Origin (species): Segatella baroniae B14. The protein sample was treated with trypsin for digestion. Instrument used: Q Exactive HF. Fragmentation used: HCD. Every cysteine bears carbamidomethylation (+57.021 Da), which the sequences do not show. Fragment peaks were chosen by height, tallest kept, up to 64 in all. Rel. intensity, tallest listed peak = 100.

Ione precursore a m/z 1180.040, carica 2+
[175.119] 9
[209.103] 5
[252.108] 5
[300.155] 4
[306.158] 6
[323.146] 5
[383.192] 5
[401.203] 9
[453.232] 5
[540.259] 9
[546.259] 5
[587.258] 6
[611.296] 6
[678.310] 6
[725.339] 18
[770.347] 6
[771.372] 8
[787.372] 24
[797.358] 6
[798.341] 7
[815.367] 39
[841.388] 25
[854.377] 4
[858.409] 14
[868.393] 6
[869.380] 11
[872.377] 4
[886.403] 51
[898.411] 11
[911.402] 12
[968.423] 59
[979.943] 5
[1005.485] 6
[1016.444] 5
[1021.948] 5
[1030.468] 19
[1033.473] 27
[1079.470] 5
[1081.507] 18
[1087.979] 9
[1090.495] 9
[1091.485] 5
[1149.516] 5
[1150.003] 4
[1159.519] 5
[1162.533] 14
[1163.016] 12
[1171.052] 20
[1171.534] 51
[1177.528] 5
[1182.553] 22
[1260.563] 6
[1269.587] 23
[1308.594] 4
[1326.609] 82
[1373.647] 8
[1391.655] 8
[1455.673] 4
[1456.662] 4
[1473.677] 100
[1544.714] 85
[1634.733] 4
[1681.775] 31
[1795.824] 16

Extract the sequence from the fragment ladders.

Precursor record: m/z 1180.040 | charge 2+ | neutral mass 2358.065 Da.

For the y series, read from the C-terminus and start from water plus a proton (19.018):
y1 175.119: +156.101 = R
y2 306.158: +131.039 = M
y4 540.259: +234.101 = possibly A + Y, or F + S, or H + P
y5 611.296: +71.037 = A
y6 725.339: +114.043 = N
y7 854.377: +129.038 = E
y8 911.402: +57.025 = G
y9 968.423: +57.021 = G
y10 1081.507: +113.084 = L/I
y11 1182.553: +101.046 = T
y12 1269.587: +87.034 = S
y13 1326.609: +57.022 = G
y14 1473.677: +147.068 = F
y15 1544.714: +71.037 = A
y16 1681.775: +137.061 = H
y17 1795.824: +114.049 = N
From the final y ion to the full peptide (MH+): 563.25 = residues not identified by this step

b-ion ladder, read starting at the N-terminus, from a single proton (1.007):
b(n) 300.155: +299.148 = possibly L/I + W
b(n) 401.203: +101.048 = T
b(n) 678.310: +277.107 = possibly N + Y
b(n) 815.367: +137.057 = H
b(n) 886.403: +71.036 = A
b(n) 1033.473: +147.070 = F
b(n) 1090.495: +57.022 = G
b(n) 1177.528: +87.033 = S
b(n) 1391.655: +214.127 = possibly L/I + T
b(n) 1634.733: +243.078 = possibly D + Q, or E + N

b 401.203 plus y 1795.824 differs from the neutral mass plus two protons by 163.05 = Y

Result: [gap 299.148]TYNHAFGSTLGGENA[gap 234.101]MR, incomplete where a mass is shown. Leu and Ile weigh the same, so both are written L.

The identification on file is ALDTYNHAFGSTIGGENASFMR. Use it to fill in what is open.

Gap 299.148 -> ALD (299.148)
Gap 234.101 -> SF (234.100)
Total: 2358.070 Da calculated, 2358.065 Da from the precursor.

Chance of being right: 99%
Fragment matches:
| m/z | ion |
|---|---|
| 1473.677 | y14 |
| 1544.714 | y15 |
| 1326.609 | y13 |
| 968.423 | y9 |
| 1171.534 | prec-NH3(2+) |
| 886.403 | b8 |
| 815.367 | b7 |
| 1681.775 | y16 |
| 1033.473 | b9 |
| 841.388 | y16(2+) |
| 787.372 | a7 |
| 1269.587 | y12 |
| 1182.553 | y11 |
| 1030.468 | y19(2+) |
| 1081.507 | y10 |
| 725.339 | y6 |
| 1795.824 | y17 |
| 858.409 | a8 |
| 911.402 | y8 |
| 898.411 | y17(2+) |
| 869.380 | b8-NH3 |
| 175.119 | y1 |
| 1090.495 | b10 |
| 540.259 | y4 |
| 1087.979 | y20(2+) |
| 401.203 | b4 |
| 1373.647 | b13-H2O |
| 1391.655 | b13 |
| 798.341 | b7-NH3 |
| 797.358 | b7-H2O |
| 868.393 | b8-H2O |
| 678.310 | b6 |
| 611.296 | y5 |
| 1260.563 | b12-H2O |
| 306.158 | y2 |
| 979.943 | y18(2+) |
| 1177.528 | b11 |
| 252.108 | int(NH) |
| 546.259 | b5-H2O |
| 1016.444 | b9-NH3 |
| 323.146 | int(NHA) |
| 1079.470 | y20-NH3(2+) |
| 383.192 | b4-H2O |
| 1159.519 | b11-H2O |
| 1021.948 | y19-NH3(2+) |
| 209.103 | int(HA) |
| 300.155 | b3 |
| 854.377 | y7 |
| 1308.594 | y13-H2O |
| 1456.662 | y14-NH3 |
| 1634.733 | b16 |
| 1455.673 | y14-H2O |